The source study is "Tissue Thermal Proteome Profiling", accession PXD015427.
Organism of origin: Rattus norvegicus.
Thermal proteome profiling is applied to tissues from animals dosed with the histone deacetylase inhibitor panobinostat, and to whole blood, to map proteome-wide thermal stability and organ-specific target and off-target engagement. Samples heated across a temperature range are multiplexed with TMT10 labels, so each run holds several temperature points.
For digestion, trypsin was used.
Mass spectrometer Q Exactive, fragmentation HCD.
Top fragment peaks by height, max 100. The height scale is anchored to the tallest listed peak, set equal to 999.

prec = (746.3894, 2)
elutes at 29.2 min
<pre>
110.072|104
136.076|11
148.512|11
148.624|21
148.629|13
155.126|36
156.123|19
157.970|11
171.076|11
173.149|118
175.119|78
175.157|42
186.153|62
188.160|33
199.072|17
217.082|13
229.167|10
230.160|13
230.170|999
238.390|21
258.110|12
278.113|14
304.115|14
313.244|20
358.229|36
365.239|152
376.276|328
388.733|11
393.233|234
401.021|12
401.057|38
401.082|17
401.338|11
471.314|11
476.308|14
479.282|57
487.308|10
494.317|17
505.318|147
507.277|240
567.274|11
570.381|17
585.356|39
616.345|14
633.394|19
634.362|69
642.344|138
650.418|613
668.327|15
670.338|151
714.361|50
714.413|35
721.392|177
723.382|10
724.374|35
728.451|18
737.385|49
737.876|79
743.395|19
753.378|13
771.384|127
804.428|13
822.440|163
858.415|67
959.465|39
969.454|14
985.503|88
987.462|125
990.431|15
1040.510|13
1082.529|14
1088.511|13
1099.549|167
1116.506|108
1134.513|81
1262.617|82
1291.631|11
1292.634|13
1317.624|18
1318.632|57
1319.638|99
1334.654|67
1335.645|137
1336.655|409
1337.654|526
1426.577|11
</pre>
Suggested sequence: [TMT6plex]-YNYTSEEK[TMT6plex] (confidence 0.99)
Mods: a TMT 6/10/11-plex tag on the N-terminus and a TMT 6/10/11-plex tag on K8
Theoretical neutral mass: 1490.7659 Da
Cleavages seen: 7 of 7
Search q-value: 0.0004
Species: Rattus norvegicus
Neutral mass: 1490.764 Da
Assignments:
ion	m/z
imm Y	136.076
tag ion	230.170
a1	365.239
y1	376.276
b1	393.233
a2	479.282
y2-H2O	487.308
y2	505.318
b2	507.277
y3-H2O	616.345
y3	634.362
a3	642.344
b3	670.338
y4	721.392
prec-H2O²⁺	737.385
prec-NH3²⁺	737.876
a4	743.395
b4-H2O	753.378
b4	771.384
y5-H2O	804.428
y5	822.440
b5	858.415
a6	959.465
b6-H2O	969.454
y6	985.503
b6	987.462
y7-NH3	1082.529
a7	1088.511
y7	1099.549
b7	1116.506